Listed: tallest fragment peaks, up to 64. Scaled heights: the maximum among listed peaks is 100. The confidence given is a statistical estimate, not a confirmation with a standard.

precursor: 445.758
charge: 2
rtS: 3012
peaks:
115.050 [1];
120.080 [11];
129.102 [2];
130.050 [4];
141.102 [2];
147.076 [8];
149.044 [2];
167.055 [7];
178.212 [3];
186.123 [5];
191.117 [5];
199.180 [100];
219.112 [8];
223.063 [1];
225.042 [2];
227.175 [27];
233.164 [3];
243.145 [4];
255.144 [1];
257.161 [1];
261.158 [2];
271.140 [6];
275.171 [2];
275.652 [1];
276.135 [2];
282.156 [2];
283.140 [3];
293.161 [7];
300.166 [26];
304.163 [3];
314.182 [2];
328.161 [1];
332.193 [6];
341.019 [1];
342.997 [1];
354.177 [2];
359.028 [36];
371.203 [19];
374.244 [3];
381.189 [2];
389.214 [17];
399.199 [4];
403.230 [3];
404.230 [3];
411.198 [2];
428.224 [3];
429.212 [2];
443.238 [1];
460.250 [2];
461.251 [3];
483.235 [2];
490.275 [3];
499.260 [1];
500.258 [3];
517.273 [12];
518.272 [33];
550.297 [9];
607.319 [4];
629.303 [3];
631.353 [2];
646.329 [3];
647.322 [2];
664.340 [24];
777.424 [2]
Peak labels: 275.17 (y2); 389.21 (y3); 517.27 (y4); 664.34 (y5); 777.42 (y6); 227.18 (b2); 374.24 (b3); 129.10 (y1-H2O); 257.16 (y2-H2O); 371.20 (y3-H2O); 499.26 (y4-H2O); 199.18 (a2); 233.16 (internal LF-CO); 261.16 (internal LF); 276.14 (internal FQ); 120.08 (imm. F)
Putative peptide: ILFQNQK 95%
Modifications: none
Chemical formula: C41H67N11O11
Matched intensity: 49%
Cleavages seen: 5 of 6
Organism: Homo sapiens
Observed mass: 889.501 Da
Stretches of unproven order: Q6-K7

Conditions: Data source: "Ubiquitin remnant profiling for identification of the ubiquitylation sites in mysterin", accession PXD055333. The sample comes from Homo sapiens. Recorded for this sample: strain: HEK293T; material: cells; genotype: mysterin RING finger and ATPase mutant (H4014N/K2426A/K2775A) overexpression; extract: K-ε-GG ubiquitin remnant peptide enrichment. Protein digestion was performed with trypsin. MS2 spectra: HCD, acquired on Orbitrap Fusion Lumos.